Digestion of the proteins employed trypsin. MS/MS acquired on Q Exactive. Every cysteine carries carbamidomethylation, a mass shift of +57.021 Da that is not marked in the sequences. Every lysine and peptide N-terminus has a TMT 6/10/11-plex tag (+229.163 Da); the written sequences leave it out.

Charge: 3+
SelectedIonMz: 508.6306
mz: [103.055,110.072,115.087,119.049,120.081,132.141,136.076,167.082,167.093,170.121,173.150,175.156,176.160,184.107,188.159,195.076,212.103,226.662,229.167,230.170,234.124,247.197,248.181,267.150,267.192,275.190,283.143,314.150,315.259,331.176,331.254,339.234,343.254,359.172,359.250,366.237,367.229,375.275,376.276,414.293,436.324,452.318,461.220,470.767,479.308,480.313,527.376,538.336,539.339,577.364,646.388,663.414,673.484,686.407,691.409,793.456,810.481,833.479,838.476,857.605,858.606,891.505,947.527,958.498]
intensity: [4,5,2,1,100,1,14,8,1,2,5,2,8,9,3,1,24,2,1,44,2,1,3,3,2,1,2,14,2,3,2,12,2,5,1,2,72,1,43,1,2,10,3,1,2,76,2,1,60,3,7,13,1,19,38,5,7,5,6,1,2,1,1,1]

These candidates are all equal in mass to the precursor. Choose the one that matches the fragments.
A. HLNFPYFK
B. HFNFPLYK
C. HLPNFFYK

Choice C (HLPNFFYK).

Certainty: 99%
Interpreted peaks:
immonium H: 110.072
immonium F: 120.081
immonium Y: 136.076
PN-CO internal: 184.107
PN internal: 212.103
intact tag: 230.170
a1+: 339.234
PNF internal: 359.172
y1-NH3+: 359.250
b1+: 367.229
y1+: 376.276
a2+: 452.318
b2+: 480.313
y2+: 539.339
b3+: 577.364
a4+: 663.414
y3+: 686.407
b4+: 691.409
a5+: 810.481
y4+: 833.479
b5+: 838.476
y5+: 947.527